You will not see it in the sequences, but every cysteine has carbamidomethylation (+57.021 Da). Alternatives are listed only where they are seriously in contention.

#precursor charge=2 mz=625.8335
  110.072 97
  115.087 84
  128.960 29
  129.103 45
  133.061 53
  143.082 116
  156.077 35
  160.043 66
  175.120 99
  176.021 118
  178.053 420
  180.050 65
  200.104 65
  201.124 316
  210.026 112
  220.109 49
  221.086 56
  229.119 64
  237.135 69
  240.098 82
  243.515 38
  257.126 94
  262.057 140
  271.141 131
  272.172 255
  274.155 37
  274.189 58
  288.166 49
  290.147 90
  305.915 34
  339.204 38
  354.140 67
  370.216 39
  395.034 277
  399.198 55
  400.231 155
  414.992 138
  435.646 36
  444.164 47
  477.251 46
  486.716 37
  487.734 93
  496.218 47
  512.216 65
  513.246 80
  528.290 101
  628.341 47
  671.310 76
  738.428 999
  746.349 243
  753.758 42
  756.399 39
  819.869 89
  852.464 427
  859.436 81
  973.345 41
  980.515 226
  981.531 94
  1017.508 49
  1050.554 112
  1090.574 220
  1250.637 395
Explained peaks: y1 +R (175.12), y2 +P (272.17), y3 +Q (400.23), y4 +Q (528.29), y6 +PL (738.43), y7 +N (852.46), b2 +AA (143.08), b3 +Q (271.14), b4 +Q (399.20), b5 +N (513.25), b5-NH3 (496.22), a2 (115.09), internal PLQ (339.20)
Peptide call: AAQQNPLQQPR
Confidence: 99%
Formula: C52H87N19O17
Monoisotopic mass: 1249.6527 Da
Precursor mass error: -0.2 ppm
Share of listed intensity explained: 35%
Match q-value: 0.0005
Protein: Insulin-like growth factor 2 mRNA-binding protein 3 (IGF2BP3, O00425)
Protein positions: 159-169
Protein's organism: Homo sapiens
Order not fixed by the main ion series: P6-L7

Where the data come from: The sample was sourced from Homo sapiens. Proteolytic enzyme: trypsin. The spectra were recorded on LTQ Orbitrap Elite. Where isotope peaks gave a fragment's charge, it was converted to its singly charged m/z.